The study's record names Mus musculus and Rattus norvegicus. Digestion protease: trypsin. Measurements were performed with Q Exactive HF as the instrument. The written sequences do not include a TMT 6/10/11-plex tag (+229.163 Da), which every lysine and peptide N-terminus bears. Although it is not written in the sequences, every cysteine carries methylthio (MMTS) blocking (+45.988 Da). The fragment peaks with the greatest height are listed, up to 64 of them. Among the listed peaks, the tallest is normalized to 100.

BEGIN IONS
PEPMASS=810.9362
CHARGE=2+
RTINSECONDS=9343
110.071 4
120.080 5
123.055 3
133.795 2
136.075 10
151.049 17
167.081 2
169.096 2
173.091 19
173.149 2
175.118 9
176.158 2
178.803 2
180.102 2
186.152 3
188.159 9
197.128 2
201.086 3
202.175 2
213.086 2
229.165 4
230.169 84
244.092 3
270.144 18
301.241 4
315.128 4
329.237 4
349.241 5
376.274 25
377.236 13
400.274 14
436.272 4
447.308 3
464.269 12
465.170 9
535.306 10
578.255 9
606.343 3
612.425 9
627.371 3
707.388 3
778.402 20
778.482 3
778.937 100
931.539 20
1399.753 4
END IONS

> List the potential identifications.
FSAATYLM(ox)DK
ID confidence: firm, 99%
Also possible: none close

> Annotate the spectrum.
376.274 y1; 377.236 b1; 464.269 b2; 535.306 b3; 606.343 b4; 707.388 b5; 349.241 a1; 436.272 a2; 778.937 prec-CH4SO^2+; 120.080 immonium F; 136.075 immonium Y; 230.169 whole tag

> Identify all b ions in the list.
b1, b2, b3, b4 and b5.

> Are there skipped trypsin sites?
No, none.

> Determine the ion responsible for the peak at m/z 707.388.
The peak at m/z 707.388 is the ion b5, which here means the first 5 residues (FSAAT), charge 1+.